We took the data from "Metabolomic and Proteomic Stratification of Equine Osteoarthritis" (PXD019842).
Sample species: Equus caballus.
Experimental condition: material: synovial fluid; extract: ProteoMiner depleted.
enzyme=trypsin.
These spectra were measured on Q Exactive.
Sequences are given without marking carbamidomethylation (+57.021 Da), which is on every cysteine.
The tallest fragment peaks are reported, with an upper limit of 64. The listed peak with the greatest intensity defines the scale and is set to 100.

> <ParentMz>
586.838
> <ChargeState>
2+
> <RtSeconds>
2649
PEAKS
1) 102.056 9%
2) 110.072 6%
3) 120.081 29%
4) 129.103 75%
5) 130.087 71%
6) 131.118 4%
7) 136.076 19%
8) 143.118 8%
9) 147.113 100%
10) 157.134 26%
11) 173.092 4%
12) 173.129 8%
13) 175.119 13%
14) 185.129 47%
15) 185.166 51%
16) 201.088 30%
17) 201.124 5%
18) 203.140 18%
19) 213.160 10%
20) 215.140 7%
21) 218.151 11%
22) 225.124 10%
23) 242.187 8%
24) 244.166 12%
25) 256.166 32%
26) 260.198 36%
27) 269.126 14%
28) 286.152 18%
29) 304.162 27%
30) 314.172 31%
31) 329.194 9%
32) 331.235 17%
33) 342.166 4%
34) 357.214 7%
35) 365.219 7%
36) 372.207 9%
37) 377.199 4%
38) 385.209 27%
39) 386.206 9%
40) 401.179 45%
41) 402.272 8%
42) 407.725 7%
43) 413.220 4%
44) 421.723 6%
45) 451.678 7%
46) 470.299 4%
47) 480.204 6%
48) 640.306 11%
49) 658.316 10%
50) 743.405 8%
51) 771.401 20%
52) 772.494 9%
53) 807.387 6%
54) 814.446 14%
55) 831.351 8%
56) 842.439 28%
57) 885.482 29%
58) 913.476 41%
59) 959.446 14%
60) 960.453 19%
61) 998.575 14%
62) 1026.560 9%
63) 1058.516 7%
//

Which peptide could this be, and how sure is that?
ERN[+0.9840]GLSLAALK
Estimated confidence: 0.98

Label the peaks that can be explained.
102.06: a(1)
129.10: y(1)-H2O
130.09: y(1)-NH3
147.11: y(1)
242.19: y(2)-H2O
256.17: internal-LAA
260.20: y(2)
269.13: b(2)-NH3
286.15: b(2)
331.24: y(3)
377.20: b(7)-H2O++
386.21: b(7)++
401.18: b(3)
402.27: y(4)
421.72: b(8)++
640.31: b(6)-H2O
658.32: b(6)
743.41: a(7)
771.40: b(7)
772.49: y(8)
814.45: a(8)
842.44: b(8)
885.48: a(9)
913.48: b(9)
1026.56: b(10)

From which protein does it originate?
H1.12 linker histone, cluster member (A0A9L0TA84), residues 52 to 62; the same sequence is also encoded elsewhere (other genes: 3).